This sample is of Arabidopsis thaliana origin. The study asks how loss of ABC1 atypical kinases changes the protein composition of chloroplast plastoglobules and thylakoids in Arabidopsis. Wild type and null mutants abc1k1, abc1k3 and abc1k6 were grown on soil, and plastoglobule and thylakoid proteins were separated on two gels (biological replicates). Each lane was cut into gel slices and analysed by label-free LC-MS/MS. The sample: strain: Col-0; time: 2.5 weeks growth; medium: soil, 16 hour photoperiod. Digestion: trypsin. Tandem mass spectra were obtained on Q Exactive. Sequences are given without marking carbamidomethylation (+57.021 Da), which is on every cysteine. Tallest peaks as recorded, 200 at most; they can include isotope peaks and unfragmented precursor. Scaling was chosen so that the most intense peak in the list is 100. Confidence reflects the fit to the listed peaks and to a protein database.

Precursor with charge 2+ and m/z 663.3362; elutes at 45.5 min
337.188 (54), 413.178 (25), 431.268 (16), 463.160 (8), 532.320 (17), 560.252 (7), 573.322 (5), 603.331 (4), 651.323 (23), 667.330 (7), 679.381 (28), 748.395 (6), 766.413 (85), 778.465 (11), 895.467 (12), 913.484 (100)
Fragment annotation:
ion	m/z
y4	431.268
y5	532.320
y6	679.381
y7	766.413
y8	913.484
b4	413.178
b5	560.252
y7-H2O	748.395
y8-H2O	895.467
Assignment: (pyro)-QIGMFSFTGLNK
Posterior probability: 0.90
Modifications: cyclisation to pyroglutamate on the N-terminus; Chemical formula: C61H92N14O17S; Monoisotopic mass: 1324.6486 Da; Share of listed intensity explained: 72%; Cleavages seen: 5 of 11; Neutral mass: 1324.658 Da